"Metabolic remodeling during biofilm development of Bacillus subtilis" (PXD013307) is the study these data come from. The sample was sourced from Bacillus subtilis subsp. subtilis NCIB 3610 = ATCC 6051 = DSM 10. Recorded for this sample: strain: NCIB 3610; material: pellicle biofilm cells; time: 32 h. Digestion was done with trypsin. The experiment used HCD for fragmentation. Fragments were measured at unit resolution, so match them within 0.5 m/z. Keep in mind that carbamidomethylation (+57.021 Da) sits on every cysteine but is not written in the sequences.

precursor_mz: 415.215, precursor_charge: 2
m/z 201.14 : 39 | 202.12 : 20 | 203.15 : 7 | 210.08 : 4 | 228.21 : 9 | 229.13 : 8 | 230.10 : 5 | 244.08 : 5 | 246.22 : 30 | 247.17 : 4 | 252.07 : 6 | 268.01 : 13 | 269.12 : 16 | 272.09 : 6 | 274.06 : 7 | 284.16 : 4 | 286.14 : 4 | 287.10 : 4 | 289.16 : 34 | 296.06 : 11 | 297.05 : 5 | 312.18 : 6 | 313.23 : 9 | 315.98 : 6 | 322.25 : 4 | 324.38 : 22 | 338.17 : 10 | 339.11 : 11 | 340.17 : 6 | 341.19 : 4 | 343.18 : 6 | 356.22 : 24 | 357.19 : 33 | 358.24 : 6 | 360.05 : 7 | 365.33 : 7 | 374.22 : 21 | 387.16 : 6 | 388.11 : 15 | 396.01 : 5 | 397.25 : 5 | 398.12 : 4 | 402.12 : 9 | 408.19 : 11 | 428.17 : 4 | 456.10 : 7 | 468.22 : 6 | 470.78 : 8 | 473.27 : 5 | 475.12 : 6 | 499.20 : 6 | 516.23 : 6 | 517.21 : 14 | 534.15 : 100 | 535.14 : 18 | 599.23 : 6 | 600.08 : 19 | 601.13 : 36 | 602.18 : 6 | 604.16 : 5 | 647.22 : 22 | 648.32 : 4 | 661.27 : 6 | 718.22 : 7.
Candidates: {"(pyro)-QALCQVK": "95%"}
Mods: cyclisation to pyroglutamate on the N-terminus
Calculated monoisotopic mass: 828.4164 Da
Protein: Cystathionine gamma-synthase/O-acetylhomoserine (thiol)-lyase (metI, O31631)
Position in protein: 360-366
Neutral mass: 828.415 Da
Order not shown by the fragments: V6-K7
Peaks accounted for: 246.22 is y2, 268.01 is a3 or y4++, 296.06 is b3, 324.38 is y5++, 356.22 is y3-H2O, 374.22 is y3, 456.10 is b4, 534.15 is y4, 535.14 is y4 isotope, 647.22 is y5, 648.32 is y5 isotope, 718.22 is y6